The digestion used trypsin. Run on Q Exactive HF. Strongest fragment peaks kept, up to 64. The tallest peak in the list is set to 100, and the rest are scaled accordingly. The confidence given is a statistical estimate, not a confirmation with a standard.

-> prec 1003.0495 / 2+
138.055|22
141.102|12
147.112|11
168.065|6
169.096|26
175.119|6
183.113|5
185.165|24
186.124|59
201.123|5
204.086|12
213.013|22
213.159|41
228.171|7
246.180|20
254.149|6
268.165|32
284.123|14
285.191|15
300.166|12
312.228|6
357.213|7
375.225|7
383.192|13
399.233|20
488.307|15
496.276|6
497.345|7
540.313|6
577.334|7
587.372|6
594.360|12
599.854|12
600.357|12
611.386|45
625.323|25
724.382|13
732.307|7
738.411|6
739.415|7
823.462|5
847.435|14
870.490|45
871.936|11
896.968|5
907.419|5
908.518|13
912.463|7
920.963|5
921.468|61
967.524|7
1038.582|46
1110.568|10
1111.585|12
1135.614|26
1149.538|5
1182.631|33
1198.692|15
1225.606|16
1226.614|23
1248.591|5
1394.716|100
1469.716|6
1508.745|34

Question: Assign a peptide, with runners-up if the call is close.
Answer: VIVK[Carbamidomethyl]NPDGSPAPGEVIEVK - 90%

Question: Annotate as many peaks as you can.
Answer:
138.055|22 none
141.102|12 PA-CO internal
147.112|11 y1
168.065|6 none
169.096|26 PA internal
175.119|6 none
183.113|5 none
185.165|24 a2
186.124|59 none
201.123|5 none
204.086|12 none
213.013|22 none
213.159|41 b2
228.171|7 y2-H2O
246.180|20 y2
254.149|6 none
268.165|32 none
284.123|14 PGE internal
285.191|15 VK[Carbamidomethyl] internal
300.166|12 K[Carbamidomethyl]N internal
312.228|6 b3
357.213|7 y3-H2O
375.225|7 y3
383.192|13 PGEV internal
399.233|20 VK[Carbamidomethyl]N internal
488.307|15 y4
496.276|6 PGEVI internal
497.345|7 b4
540.313|6 none
577.334|7 none
587.372|6 y5
594.360|12 b5-NH3
599.854|12 none
600.357|12 none
611.386|45 b5
625.323|25 none
724.382|13 none
732.307|7 none
738.411|6 none
739.415|7 none
823.462|5 b7
847.435|14 y16²⁺
870.490|45 y8
871.936|11 b17-NH3²⁺
896.968|5 y17²⁺
907.419|5 none
908.518|13 none
912.463|7 none
920.963|5 none
921.468|61 none
967.524|7 b9
1038.582|46 y10
1110.568|10 none
1111.585|12 none
1135.614|26 b11
1149.538|5 none
1182.631|33 y12
1198.692|15 none
1225.606|16 none
1226.614|23 none
1248.591|5 none
1394.716|100 y14
1469.716|6 none
1508.745|34 y15

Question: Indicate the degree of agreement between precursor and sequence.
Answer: Computed m/z 1003.0519, giving -2.3 ppm error.

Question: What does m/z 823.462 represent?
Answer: m/z 823.462 is labelled b7, which refers to the first 7 residues (VIVKNPD), charge 1+.